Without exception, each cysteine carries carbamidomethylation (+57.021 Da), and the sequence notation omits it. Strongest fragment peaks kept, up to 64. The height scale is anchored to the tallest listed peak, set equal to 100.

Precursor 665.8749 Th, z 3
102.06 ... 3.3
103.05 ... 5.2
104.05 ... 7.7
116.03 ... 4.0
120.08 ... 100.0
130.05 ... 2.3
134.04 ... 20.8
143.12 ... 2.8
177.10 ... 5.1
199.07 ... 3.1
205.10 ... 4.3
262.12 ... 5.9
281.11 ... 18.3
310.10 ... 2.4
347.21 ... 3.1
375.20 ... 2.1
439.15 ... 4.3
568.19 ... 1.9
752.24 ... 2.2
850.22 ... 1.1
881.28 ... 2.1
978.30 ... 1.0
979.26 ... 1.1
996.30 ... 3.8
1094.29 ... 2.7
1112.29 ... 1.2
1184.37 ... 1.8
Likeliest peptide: EES(ph)EES(ph)DEDMGFGLFD, low, 60%
Fragment ions:
102.06 ... 3.3 "a1"
103.05 ... 5.2 "none"
104.05 ... 7.7 "imm(M)"
116.03 ... 4.0 "y1-H2O"
120.08 ... 100.0 "imm(F)"
130.05 ... 2.3 "none"
134.04 ... 20.8 "y1"
143.12 ... 2.8 "none"
177.10 ... 5.1 "internal-GF-CO"
199.07 ... 3.1 "none"
205.10 ... 4.3 "internal-GF"
262.12 ... 5.9 "internal-GFG"
281.11 ... 18.3 "y2"
310.10 ... 2.4 "none"
347.21 ... 3.1 "none"
375.20 ... 2.1 "internal-GFGL"
439.15 ... 4.3 "none"
568.19 ... 1.9 "none"
752.24 ... 2.2 "none"
850.22 ... 1.1 "none"
881.28 ... 2.1 "none"
978.30 ... 1.0 "none"
979.26 ... 1.1 "none"
996.30 ... 3.8 "none"
1094.29 ... 2.7 "none"
1112.29 ... 1.2 "b9-H3PO4"
1184.37 ... 1.8 "none"

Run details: The biological source of the sample is Homo sapiens. Sample details: health: multiple myeloma; strain: MM.1S; extract: phosphopeptide enrichment (Fe3+-IMAC). Digestion protease: trypsin. Mass spectrometer Q Exactive Plus, fragmentation HCD.